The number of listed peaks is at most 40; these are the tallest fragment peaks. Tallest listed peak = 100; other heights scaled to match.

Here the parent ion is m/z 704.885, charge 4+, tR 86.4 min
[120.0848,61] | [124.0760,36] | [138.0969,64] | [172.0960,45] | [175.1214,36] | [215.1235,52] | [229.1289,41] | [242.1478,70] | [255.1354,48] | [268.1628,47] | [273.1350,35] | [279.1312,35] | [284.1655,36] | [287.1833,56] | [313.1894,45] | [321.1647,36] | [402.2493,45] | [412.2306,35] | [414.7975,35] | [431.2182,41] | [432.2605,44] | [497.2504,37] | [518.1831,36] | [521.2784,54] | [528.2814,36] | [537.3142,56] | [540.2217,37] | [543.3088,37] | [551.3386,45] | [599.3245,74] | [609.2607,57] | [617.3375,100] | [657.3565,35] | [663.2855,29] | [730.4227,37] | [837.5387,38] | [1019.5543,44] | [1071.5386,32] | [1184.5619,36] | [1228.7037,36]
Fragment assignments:
m/z 175.1214: y1 +R
m/z 402.2493: y4 +VGA
m/z 617.3375: y7 +GGT
m/z 730.4227: y8 +L
m/z 242.1478: b3 +GLA
m/z 313.1894: b4 +A
m/z 229.1289: y2-NH3
m/z 599.3245: y7-H2O
Best match: GLAALIPSGPSNSPGLGGGAADIILGGTVGAR
Reliability: low, 60%

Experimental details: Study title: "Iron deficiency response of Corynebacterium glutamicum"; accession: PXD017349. Taxon: Corynebacterium glutamicum ATCC 13032. Conditions of this sample: strain: ATCC 13032; genotype: wild type; material: cells; medium: glucose minimal medium; time: late exponential phase; treatment: regular iron; dose: 36 µM iron. Proteins were subjected to digestion with trypsin. The instrument was TripleTOF 6600.